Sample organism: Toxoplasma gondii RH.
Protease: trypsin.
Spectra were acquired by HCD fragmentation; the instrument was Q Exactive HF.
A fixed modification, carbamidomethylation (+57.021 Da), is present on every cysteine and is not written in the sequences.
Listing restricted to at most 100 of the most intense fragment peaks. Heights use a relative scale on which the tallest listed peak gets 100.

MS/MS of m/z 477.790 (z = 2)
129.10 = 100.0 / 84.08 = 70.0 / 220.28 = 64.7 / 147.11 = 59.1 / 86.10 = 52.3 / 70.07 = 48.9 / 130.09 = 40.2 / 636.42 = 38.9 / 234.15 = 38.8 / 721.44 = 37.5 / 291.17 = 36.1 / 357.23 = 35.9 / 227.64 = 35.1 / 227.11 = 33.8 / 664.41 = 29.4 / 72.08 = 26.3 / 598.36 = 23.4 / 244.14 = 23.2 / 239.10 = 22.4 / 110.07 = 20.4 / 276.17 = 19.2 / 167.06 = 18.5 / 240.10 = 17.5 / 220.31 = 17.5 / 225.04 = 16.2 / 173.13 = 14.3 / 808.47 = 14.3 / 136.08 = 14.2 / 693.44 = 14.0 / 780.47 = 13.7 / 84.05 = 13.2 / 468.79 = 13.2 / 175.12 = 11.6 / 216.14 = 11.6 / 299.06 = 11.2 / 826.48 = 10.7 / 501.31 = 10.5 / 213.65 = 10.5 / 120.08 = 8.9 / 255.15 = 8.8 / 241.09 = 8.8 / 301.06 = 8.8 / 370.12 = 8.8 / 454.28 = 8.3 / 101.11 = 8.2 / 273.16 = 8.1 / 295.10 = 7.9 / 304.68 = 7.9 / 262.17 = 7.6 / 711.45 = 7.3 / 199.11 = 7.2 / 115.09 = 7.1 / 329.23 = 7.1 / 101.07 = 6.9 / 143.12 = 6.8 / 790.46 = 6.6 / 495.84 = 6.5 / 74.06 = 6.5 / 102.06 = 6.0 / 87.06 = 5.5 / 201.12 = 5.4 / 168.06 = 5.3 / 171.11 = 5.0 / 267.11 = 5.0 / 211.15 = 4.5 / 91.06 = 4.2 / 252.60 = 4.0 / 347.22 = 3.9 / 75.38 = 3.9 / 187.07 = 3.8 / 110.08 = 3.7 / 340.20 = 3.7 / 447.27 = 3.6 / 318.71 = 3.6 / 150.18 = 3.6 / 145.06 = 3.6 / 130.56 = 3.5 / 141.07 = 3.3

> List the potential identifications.
SRLPPLGSK 99%

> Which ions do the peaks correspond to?
| m/z | ion |
|---|---|
| 129.10 | y1-18 |
| 84.08 | imm. K-17 |
| 147.11 | y1 |
| 86.10 | imm. L/I |
| 70.07 | imm. P |
| 130.09 | y1-17 |
| 636.42 | a6 |
| 234.15 | y2 |
| 721.44 | b7 |
| 291.17 | y3 |
| 357.23 | b3 |
| 227.64 | b4^2 |
| 227.11 | b2-17 |
| 664.41 | b6 |
| 598.36 | y6 |
| 244.14 | b2 |
| 276.17 | b5^2 |
| 808.47 | b8 |
| 693.44 | a7 |
| 780.47 | a8 |
| 468.79 | precursor-18^2 |
| 216.14 | y2-18 |
| 501.31 | y5 |
| 454.28 | b4 |
| 101.11 | imm. K |
| 273.16 | y3-18 |
| 711.45 | y7 |
| 329.23 | a3 |
| 143.12 | LG-28 internal |
| 790.46 | b8-18 |
| 171.11 | LG internal |
| 211.15 | LP internal |
| 347.22 | y7-18^2 |
| 340.20 | b3-17 |
| 145.06 | GS internal |

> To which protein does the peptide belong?
TDC1 (TGVEG_244370, V4YTV2), residues 113 to 121; it is shared, with other genes numbering 1.

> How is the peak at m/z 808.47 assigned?
m/z 808.47 represents b8, namely the first 8 residues (SRLPPLGS), charge 1+.

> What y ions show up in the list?
y1, y2, y3, y5, y6 and y7.